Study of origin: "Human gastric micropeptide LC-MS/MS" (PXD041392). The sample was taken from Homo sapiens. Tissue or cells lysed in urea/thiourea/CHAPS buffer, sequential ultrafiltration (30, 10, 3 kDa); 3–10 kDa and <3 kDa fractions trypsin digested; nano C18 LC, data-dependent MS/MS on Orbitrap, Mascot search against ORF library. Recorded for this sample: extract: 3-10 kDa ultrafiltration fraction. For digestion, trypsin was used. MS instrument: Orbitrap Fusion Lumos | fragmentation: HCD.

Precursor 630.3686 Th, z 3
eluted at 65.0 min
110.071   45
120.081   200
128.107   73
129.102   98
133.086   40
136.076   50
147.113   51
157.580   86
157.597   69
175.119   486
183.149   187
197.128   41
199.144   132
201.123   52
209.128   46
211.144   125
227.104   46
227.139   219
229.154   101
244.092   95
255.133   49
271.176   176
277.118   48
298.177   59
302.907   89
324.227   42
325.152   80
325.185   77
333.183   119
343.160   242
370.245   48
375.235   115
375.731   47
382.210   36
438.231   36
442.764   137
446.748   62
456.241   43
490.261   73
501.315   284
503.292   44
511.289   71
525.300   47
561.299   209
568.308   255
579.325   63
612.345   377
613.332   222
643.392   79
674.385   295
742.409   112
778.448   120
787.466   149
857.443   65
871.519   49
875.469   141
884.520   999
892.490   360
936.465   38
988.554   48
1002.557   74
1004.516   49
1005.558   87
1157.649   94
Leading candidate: unassigned